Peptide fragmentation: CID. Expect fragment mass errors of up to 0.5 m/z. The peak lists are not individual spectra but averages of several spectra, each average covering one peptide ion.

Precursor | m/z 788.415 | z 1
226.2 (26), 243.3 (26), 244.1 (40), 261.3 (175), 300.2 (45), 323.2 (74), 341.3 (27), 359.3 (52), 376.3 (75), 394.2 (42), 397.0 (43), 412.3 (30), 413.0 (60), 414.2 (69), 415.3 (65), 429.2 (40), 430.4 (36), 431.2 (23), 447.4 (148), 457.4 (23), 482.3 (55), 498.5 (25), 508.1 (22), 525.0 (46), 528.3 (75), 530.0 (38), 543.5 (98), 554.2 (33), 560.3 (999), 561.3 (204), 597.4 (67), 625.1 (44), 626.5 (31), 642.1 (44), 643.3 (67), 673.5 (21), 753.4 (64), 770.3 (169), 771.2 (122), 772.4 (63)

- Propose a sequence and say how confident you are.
  IDIADNK (99%)

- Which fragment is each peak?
  560.3  y5
561.3  y5 M+1
261.3  y2
770.3  precursor-H2O
447.4  y4